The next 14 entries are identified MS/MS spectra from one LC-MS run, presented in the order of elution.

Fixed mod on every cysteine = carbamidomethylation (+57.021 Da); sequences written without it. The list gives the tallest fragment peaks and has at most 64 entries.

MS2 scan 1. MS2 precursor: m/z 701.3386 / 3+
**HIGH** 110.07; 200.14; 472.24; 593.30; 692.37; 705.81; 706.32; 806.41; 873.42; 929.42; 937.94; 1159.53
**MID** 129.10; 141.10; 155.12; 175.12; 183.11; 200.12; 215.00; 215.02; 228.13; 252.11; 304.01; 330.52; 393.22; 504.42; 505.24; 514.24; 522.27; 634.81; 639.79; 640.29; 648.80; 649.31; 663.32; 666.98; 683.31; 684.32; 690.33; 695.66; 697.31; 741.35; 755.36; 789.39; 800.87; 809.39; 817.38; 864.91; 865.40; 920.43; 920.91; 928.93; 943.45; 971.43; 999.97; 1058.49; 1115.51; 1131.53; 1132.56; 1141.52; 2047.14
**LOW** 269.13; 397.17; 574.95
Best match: NIEQNRESSTHNVAEFAR 99%
Theoretical neutral mass: 2100.9937 Da
Explained intensity: 76%
Peak identities: y1 +R = 175.12, y3 +FA = 393.22, y4 +E = 522.27, y5 +A = 593.30, y6 +V = 692.37, y7 +N = 806.41, y8^2 +H = 472.24, y14^2 = 809.39, y15^2 +Q = 873.42, y16^2 +E = 937.94, b2 +NI = 228.13, b9 = 1058.49, b10 +T = 1159.53, b11^2 +H = 648.80, b12^2 +N = 705.81, b13^2 +V = 755.36, b16^2 +AEF = 928.93, y4-17 = 505.24, y7-17 = 789.39, y14-17^2 = 800.87, y15-17^2 = 864.91, y16-17^2 = 929.42, b10-18 = 1141.52, b11-18^2 = 639.79, b11-17^2 = 640.29, b12-17^2 = 697.31, a2 = 200.14, precursor-17^3 = 695.66, internal-HN = 252.11, Imm-H = 110.07, b12^2 iso1 = 706.32

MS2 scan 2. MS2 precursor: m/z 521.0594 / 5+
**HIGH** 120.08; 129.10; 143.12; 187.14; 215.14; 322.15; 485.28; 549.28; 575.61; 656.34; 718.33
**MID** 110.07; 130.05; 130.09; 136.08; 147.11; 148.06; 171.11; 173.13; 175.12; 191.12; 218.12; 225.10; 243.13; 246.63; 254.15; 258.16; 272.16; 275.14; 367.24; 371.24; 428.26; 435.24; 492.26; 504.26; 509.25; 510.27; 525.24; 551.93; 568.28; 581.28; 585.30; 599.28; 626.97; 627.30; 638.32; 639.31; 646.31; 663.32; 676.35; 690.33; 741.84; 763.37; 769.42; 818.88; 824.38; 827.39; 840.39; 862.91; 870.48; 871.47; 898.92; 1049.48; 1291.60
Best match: IESHNHPSFIEPHAGAATGVGGIM(+15.99)R 99%
Theoretical neutral mass: 2600.2554 Da
Explained intensity: 62%
Peak identities: y1 +R = 175.12, y2 +M(+15.99) = 322.15, y3 +I = 435.24, y3^2 = 218.12, y4 +G = 492.26, y4^2 = 246.63, y5 +G = 549.28, y5^2 = 275.14, b2 +IE = 243.13, b6 = 718.33, b9 +PSF = 1049.48, b9^2 = 525.24, b11 +IE = 1291.60, b11^2 = 646.31, b13^2 +PH = 763.37, b13^3 = 509.25, b15^2 +AG = 827.39, b15^3 = 551.93, b16^2 +A = 862.91, b16^3 = 575.61, b17^3 +A = 599.28, y2-64 = 258.16, y3-64 = 371.24, y4-64 = 428.26, y5-64 = 485.28, b15-17^2 = 818.88, a2 = 215.14, a6 = 690.33, internal-GI-28 = 143.12, internal-GI = 171.11, internal-SH = 225.10, Imm-H = 110.07, Imm-F = 120.08

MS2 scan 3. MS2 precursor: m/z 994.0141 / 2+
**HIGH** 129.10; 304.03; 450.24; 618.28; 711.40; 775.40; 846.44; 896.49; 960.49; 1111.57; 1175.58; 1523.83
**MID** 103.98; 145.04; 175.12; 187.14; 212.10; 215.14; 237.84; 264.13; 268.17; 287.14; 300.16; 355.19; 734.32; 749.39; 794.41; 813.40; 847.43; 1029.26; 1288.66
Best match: LTANPTTLSQNAPLDGM(+15.99)VK 90%
Theoretical neutral mass: 1986.0092 Da
Explained intensity: 62%
Peak identities: y4 = 450.24, y7 +PLD = 775.40, y8 +A = 846.44, y9 +N = 960.49, y11 +SQ = 1175.58, y12 +L = 1288.66, y15^2 +PTT = 794.41, b2 +LT = 215.14, y1-18 = 129.10, y7-64 = 711.40, y9-64 = 896.49, y11-64 = 1111.57, b3-18 = 268.17, a2 = 187.14, internal-NP = 212.10, internal-TAN = 287.14

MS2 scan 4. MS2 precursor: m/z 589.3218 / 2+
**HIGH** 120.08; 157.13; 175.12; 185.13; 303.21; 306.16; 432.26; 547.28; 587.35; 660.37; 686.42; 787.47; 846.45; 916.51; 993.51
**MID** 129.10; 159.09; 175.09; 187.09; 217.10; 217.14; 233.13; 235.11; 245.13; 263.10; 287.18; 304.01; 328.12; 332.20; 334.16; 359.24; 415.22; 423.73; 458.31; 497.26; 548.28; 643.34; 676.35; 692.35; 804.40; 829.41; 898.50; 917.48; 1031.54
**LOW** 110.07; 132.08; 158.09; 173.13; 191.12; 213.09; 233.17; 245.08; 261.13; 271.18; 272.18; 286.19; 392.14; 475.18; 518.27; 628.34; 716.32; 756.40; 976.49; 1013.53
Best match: AIFWLDEKR 99%
Theoretical neutral mass: 1176.6291 Da
Explained intensity: 66%
Peak identities: y1 +R = 175.12, y2 +K = 303.21, y3 +E = 432.26, y4 +D = 547.28, y5 +L = 660.37, y6 +W = 846.45, y6^2 = 423.73, y7 +F = 993.51, y7^2 = 497.26, b2 +AI = 185.13, b3 +F = 332.20, b4 +W = 518.27, y1-17 = 158.09, y2-17 = 286.19, y5-17 = 643.34, y6-17^2 = 415.22, y7-17 = 976.49, a2 = 157.13, internal-DE = 245.08, internal-FW-28 = 306.16, internal-FW = 334.16, Imm-F = 120.08, Imm-W = 159.09
Further peaks fit a co-eluting peptide: FDETVEVALR, charge 2, m/z 589.81; its peaks: b2 = 263.10, y3 = 359.24, b3 = 392.14, y4 = 458.31, y5 = 587.35, y6 = 686.42, y7 = 787.47, y8 = 916.51, y9 = 1031.54

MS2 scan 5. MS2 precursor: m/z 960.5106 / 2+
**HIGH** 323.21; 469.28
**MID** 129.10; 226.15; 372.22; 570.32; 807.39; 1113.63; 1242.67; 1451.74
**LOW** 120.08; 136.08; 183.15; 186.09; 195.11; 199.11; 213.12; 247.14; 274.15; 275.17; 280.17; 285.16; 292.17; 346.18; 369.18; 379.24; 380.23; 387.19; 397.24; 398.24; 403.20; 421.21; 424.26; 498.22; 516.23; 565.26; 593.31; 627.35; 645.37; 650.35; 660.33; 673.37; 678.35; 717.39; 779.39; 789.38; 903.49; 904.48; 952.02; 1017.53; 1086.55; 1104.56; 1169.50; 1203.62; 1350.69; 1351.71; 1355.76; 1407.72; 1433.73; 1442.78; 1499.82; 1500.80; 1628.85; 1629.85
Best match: KYEGSLEPISVFTPPKGA 99%
Theoretical neutral mass: 1919.0040 Da
Explained intensity: 85%
Peak identities: y3 +KGA = 275.17, y4 +P = 372.22, y5 +P = 469.28, y6 +T = 570.32, y7 +F = 717.39, y9 +SV = 903.49, y11 +PI = 1113.63, y12 +E = 1242.67, y13 +L = 1355.76, y14 +S = 1442.78, y15 +G = 1499.82, y16 +E = 1628.85, b2 +KY = 292.17, b3 +E = 421.21, b5 +GS = 565.26, b6 +L = 678.35, b7 +E = 807.39, b9 +PI = 1017.53, b10 +S = 1104.56, b11 +V = 1203.62, b12 +F = 1350.69, b13 +T = 1451.74, b2-18 = 274.15, b3-18 = 403.20, b6-18 = 660.33, b7-18 = 789.38, b10-18 = 1086.55, b11-18^2 = 593.31, b13-18 = 1433.73, a6 = 650.35, a7 = 779.39, internal-PP = 195.11, internal-TP = 199.11, internal-PK = 226.15, internal-VF = 247.14, internal-PPK = 323.21, internal-PPKG = 380.23, internal-EGSL = 387.19, internal-PISV = 397.24, internal-TPPK = 424.26, internal-PISVFT = 645.37, Imm-F = 120.08, Imm-Y = 136.08, y16 iso1 = 1629.85

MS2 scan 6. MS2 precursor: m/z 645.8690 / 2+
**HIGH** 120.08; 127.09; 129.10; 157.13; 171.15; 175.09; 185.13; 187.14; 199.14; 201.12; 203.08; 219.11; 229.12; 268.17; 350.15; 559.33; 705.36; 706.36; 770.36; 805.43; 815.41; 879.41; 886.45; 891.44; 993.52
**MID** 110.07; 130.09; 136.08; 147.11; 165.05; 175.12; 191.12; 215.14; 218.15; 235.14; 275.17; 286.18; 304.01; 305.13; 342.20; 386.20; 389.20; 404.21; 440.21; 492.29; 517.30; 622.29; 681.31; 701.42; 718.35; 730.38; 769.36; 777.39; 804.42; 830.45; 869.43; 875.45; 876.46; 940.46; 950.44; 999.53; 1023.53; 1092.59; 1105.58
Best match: VVVYEALLEQK 99%
Theoretical neutral mass: 1289.7231 Da
Explained intensity: 22%
Peak identities: y1 +K = 147.11, y2 +Q = 275.17, y3 +E = 404.21, y4 +L = 517.30, y6 +AL = 701.42, y7 +E = 830.45, y8 +Y = 993.52, y9 +V = 1092.59, b2 +VV = 199.14, y1-18 = 129.10, y1-17 = 130.09, y3-18 = 386.20, y6-18^2 = 342.20, a2 = 171.15, Imm-Y = 136.08
Further peaks fit a co-eluting peptide: ALTINSMPMIAK, charge 2, m/z 645.35; its peaks: b2 = 185.13, y2 = 218.15, b3 = 286.18, y5 = 559.33, y7 = 777.39, y8 = 891.44, y10 = 1105.58

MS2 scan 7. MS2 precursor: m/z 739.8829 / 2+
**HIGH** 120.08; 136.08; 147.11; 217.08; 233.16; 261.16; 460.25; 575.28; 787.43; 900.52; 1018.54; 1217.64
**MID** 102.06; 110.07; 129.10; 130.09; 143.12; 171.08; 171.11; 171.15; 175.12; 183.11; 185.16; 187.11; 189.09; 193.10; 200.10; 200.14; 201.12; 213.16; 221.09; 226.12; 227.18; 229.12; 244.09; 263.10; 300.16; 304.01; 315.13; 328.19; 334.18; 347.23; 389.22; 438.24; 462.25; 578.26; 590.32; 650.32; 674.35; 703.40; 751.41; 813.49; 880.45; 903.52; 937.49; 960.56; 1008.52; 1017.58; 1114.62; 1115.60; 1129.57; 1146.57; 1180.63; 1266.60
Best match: IVEEAGELCFAIK 99%
Theoretical neutral mass: 1477.7487 Da
Explained intensity: 23%
Peak identities: y1 +K = 147.11, y6 = 751.41, y8 +GE = 937.49, y9 +A = 1008.52, y11 +EE = 1266.60, b2 +IV = 213.16, y1-18 = 129.10, y1-17 = 130.09, a2 = 185.16, internal-GEL = 300.16, Imm-E = 102.06, Imm-F = 120.08
Further peaks fit a co-eluting peptide: FIAQDSLLQDSLK, charge 2, m/z 739.40; its peaks: b2 = 261.16, y3 = 347.23, y4 = 462.25, b5 = 575.28, y5 = 590.32, y6 = 703.40, y9 = 1018.54, y11 = 1217.64

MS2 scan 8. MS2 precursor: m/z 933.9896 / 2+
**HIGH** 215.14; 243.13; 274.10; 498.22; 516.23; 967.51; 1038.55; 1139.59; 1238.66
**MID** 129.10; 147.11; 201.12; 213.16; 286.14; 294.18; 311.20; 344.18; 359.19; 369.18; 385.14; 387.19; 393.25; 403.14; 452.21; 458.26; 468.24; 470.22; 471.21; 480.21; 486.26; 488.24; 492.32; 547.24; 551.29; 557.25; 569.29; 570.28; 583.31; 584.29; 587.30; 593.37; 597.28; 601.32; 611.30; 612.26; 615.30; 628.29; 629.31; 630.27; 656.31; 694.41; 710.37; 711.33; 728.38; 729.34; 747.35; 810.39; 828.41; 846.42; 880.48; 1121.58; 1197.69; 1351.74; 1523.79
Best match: IETGDLVTASGETTVVFK 99%
Theoretical neutral mass: 1865.9622 Da
Explained intensity: 71%
Peak identities: y1 +K = 147.11, y2 +F = 294.18, y3 +V = 393.25, y4 +V = 492.32, y5 +T = 593.37, y6 +T = 694.41, y8 +GE = 880.48, y9 +S = 967.51, y10 +A = 1038.55, y11 +T = 1139.59, y12 +V = 1238.66, y13 +L = 1351.74, y15 +GD = 1523.79, b2 +IE = 243.13, b3 +T = 344.18, b5 +GD = 516.23, b6 +L = 629.31, b7 +V = 728.38, y1-18 = 129.10, y11-18 = 1121.58, b5-18 = 498.22, b6-18 = 611.30, b7-18 = 710.37, a2 = 215.14, a5 = 488.24, a6 = 601.32, internal-VT = 201.12, internal-LV = 213.16, internal-TGD = 274.10, internal-GDL = 286.14, internal-VTAS = 359.19, internal-TGDL = 387.19, internal-ETGD = 403.14

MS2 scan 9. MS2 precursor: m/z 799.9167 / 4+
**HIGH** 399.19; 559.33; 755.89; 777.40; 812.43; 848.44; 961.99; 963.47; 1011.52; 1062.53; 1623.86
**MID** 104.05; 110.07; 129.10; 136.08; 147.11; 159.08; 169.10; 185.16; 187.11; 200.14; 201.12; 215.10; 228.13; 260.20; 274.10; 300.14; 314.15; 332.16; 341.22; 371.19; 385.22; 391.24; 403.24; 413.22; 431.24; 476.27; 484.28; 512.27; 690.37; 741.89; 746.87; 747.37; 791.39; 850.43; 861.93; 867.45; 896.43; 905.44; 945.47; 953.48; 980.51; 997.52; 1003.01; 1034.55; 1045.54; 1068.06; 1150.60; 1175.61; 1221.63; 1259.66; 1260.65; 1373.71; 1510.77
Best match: ISMVNSDKGITNLHIPSDVIVDASMPAMLK 99%
Theoretical neutral mass: 3195.6342 Da
Explained intensity: 80%
Peak identities: y1 +K = 147.11, y2 +L = 260.20, y3 +M = 391.24, y5 +PA = 559.33, y6 +M = 690.37, y7 +S = 777.40, y8 +A = 848.44, y9 +D = 963.47, y10 +V = 1062.53, y11 +I = 1175.61, b2 +IS = 201.12, b3 +M = 332.16, b4 +V = 431.24, b10 = 1045.54, b13 +TNL = 1373.71, b14 +H = 1510.77, b14^2 = 755.89, b15 +I = 1623.86, b15^2 = 812.43, b18^2 +PSD = 961.99, b19^2 +V = 1011.52, b20^2 +I = 1068.06, y1-18 = 129.10, b3-18 = 314.15, b4-18 = 413.22, b14-17^2 = 747.37, b18-17^2 = 953.48, b19-17^2 = 1003.01, a4 = 403.24, internal-AS = 159.08, internal-PA = 169.10, internal-DV-28 = 187.11, internal-NL-28 = 200.14, internal-DV = 215.10, internal-NL = 228.13, internal-DAS = 274.10, internal-MPA = 300.14, internal-PSDV = 399.19, internal-PSDVI = 512.27, Imm-M = 104.05, Imm-H = 110.07

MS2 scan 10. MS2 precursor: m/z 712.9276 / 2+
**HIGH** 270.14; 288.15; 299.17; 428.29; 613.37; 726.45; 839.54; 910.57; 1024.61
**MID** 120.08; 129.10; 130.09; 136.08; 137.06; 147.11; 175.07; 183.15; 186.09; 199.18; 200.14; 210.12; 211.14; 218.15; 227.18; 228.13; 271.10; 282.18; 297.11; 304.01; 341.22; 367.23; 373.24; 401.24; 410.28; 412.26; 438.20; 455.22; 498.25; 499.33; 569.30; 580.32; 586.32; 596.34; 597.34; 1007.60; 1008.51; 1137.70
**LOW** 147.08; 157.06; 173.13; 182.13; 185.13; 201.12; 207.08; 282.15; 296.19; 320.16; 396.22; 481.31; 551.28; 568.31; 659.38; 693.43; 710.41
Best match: SSLINALLNAPLAK 99%
Theoretical neutral mass: 1423.8399 Da
Explained intensity: 82%
Peak identities: y1 +K = 147.11, y2 +A = 218.15, y4 +PL = 428.29, y5 +A = 499.33, y6 +N = 613.37, y7 +L = 726.45, y8 +L = 839.54, y9 +A = 910.57, y10 +N = 1024.61, y11 +I = 1137.70, b2 +SS = 175.07, b3 +L = 288.15, b4 +I = 401.24, b6 +NA = 586.32, y1-18 = 129.10, y1-17 = 130.09, y2-18 = 200.14, y2-17 = 201.12, y4-18 = 410.28, y6-17 = 596.34, b2-18 = 157.06, b3-18 = 270.14, b5-17 = 498.25, b6-18 = 568.31, a2 = 147.08, a4 = 373.24, internal-PL-28 = 183.15, internal-AL = 185.13, internal-NA = 186.09, internal-LI-28 = 199.18, internal-PL = 211.14, internal-LI = 227.18, internal-IN = 228.13, internal-APL = 282.18, internal-INA = 299.17, internal-LIN = 341.22, internal-LNAP = 396.22, internal-LINA = 412.26

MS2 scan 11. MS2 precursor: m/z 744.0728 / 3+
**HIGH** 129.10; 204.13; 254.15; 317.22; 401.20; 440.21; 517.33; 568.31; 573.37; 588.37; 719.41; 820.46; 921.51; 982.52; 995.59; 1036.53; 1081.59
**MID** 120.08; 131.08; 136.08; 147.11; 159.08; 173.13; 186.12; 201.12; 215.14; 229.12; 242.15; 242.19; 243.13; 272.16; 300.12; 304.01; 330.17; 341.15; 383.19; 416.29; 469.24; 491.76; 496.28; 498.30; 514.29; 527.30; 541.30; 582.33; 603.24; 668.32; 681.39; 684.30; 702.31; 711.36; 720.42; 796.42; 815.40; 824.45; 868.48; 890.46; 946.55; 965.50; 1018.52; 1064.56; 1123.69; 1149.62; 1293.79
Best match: ASIELKPENVIDTTMATVLGK 99%
Theoretical neutral mass: 2229.1926 Da
Explained intensity: 72%
Peak identities: y1 +K = 147.11, y2 +G = 204.13, y3 +L = 317.22, y4 +V = 416.29, y5 +T = 517.33, y6 +A = 588.37, y7 +M = 719.41, y8 +T = 820.46, y9 +T = 921.51, y10 +D = 1036.53, y11 +I = 1149.62, b2 +AS = 159.08, b3 +I = 272.16, b4 +E = 401.20, b5 +L = 514.29, b8 +KPE = 868.48, b9 +N = 982.52, b9^2 = 491.76, b10 +V = 1081.59, b10^2 = 541.30, y1-18 = 129.10, y2-18 = 186.12, y10-18 = 1018.52, b3-18 = 254.15, b4-18 = 383.19, b5-18 = 496.28, b10-17 = 1064.56, a2 = 131.08, internal-SI-28 = 173.13, internal-SI = 201.12, internal-IE-28 = 215.14, internal-ID = 229.12, internal-LK = 242.19, internal-IE = 243.13, internal-SIE = 330.17, internal-PEN = 341.15, internal-PENV = 440.21, internal-KPEN = 469.24

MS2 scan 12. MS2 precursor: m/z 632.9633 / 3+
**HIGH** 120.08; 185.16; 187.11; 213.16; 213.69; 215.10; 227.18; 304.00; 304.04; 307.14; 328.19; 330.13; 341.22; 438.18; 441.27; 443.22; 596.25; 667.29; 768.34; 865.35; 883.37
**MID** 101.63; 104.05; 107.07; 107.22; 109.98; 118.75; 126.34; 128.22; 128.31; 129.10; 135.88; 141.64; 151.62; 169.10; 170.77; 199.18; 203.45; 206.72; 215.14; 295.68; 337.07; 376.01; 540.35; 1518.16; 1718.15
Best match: DVILVDDMIDTAGTMCK 99%
Theoretical neutral mass: 1895.8679 Da
Explained intensity: 59%
Peak identities: y2 +CK = 307.14, y3 +M = 438.18, y5 +GT = 596.25, y6 +A = 667.29, y7 +T = 768.34, y8 +D = 883.37, b2 +DV = 215.10, b3 +I = 328.19, b4 +L = 441.27, b5 +V = 540.35, y1-18 = 129.10, y8-18 = 865.35, a2 = 187.11, internal-VI-28 = 185.16, internal-IL-28 = 199.18, internal-VI = 213.16, internal-IL = 227.18, internal-VDD = 330.13, internal-LVDD = 443.22, Imm-M = 104.05

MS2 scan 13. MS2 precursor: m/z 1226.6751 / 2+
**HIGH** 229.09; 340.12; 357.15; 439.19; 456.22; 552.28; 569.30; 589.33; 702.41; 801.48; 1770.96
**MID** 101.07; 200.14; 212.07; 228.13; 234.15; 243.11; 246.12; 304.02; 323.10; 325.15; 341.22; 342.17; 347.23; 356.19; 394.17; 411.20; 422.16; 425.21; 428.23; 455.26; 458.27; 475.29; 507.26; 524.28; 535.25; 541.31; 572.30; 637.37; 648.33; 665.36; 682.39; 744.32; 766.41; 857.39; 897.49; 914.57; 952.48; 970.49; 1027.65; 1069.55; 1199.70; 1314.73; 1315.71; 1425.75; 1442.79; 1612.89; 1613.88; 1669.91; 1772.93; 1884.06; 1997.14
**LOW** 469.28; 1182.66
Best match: NNQVLITGGLQDGDILVLNQLSK 99%
Theoretical neutral mass: 2451.3333 Da
Explained intensity: 82%
Peak identities: y2 +SK = 234.15, y3 +L = 347.23, y4 +Q = 475.29, y5 +N = 589.33, y6 +L = 702.41, y7 +V = 801.48, y8 +L = 914.57, y9 +I = 1027.65, y11 +GD = 1199.70, y12 +D = 1314.73, y13 +Q = 1442.79, y15 +GL = 1612.89, y16 +G = 1669.91, y17 +T = 1770.96, y18 +I = 1884.06, y19 +L = 1997.14, b2 +NN = 229.09, b3 +Q = 357.15, b4 +V = 456.22, b5 +L = 569.30, b6 +I = 682.39, b9 +TGG = 897.49, y5-17 = 572.30, y13-17 = 1425.75, b2-17 = 212.07, b3-17 = 340.12, b4-17 = 439.19, b5-17 = 552.28, b6-17 = 665.36, b7-17 = 766.41, a4 = 428.23, a5 = 541.31, internal-QV-28 = 200.14, internal-QV = 228.13, internal-NQ = 243.11, internal-QVL = 341.22, internal-NQV = 342.17, internal-LNQ = 356.19, internal-NQVL = 455.26, internal-LNQL = 469.28, Imm-Q = 101.07, y15 iso1 = 1613.88

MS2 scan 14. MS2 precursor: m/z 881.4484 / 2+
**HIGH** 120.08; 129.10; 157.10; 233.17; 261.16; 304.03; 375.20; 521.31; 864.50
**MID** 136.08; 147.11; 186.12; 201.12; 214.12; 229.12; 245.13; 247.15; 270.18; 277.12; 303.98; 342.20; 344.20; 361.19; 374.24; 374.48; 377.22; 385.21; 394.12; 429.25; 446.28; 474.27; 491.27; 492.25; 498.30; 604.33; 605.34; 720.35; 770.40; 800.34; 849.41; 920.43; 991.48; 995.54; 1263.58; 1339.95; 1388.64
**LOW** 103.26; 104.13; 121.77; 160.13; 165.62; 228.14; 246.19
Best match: FIIDYDMPFVFLNK 98%
Theoretical neutral mass: 1760.8848 Da
Explained intensity: 61%
Peak identities: y1 +K = 147.11, y4 +FLN = 521.31, y7 +PFV = 864.50, y8 +M = 995.54, b2 +FI = 261.16, b3 +I = 374.24, b11 = 1388.64, y1-18 = 129.10, a2 = 233.17, internal-ID-28 = 201.12, internal-LN = 228.14, internal-ID = 229.12, internal-PF = 245.13, internal-FV = 247.15, internal-IID = 342.20, internal-PFV = 344.20, internal-FLN = 375.20, internal-DYD = 394.12, internal-VFLN = 474.27, internal-PFVF = 491.27, Imm-F = 120.08, Imm-Y = 136.08

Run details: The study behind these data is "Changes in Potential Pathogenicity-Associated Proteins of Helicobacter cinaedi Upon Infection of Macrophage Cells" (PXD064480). The sample analysed here came from Helicobacter cinaedi CCUG 18818 = ATCC BAA-847. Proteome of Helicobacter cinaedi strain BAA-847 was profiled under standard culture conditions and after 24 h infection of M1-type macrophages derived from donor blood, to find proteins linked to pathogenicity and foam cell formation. Peptides were produced with trypsin as the protease. The data come from Q Exactive HF.